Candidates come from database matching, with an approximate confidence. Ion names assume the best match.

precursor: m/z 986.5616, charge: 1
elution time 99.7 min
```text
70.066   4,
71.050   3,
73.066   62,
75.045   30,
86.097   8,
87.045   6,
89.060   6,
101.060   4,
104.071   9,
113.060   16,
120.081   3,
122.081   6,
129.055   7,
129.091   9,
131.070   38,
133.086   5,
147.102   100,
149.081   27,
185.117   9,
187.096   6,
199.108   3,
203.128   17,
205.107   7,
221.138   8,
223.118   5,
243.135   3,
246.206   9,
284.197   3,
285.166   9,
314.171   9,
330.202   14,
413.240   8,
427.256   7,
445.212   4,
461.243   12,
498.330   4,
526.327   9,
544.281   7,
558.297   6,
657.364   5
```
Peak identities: 330.202: y3 | 461.243: y4 | 243.135: b2 | 314.171: b3 | 427.256: b4 | 526.327: b5 | 657.364: b6 | 498.330: a5 | 70.066: immonium P | 86.097: immonium L/I
Peptide: LEALVMPTL
Match confidence: strong
Modifications: none
Elemental formula: C45H79N9O13S
Theoretical neutral mass: 985.5518 Da
Matched intensity: 15%
Bonds covered: 5 of 8
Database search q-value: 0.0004
Organism: Homo sapiens

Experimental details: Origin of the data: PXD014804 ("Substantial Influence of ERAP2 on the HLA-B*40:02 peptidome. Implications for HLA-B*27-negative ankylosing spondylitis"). The sample was sourced from Homo sapiens. Experimental condition: strain: HMy2.C1R transfected with HLA-B*40:02; material: B lymphoblastoid cells; extract: HLA class I-bound peptides (W6/32 immunoaffinity, acid elution). No enzymatic digestion preceded the measurement of these peptides. Peptides were fragmented with HCD and the spectra were recorded on Q Exactive.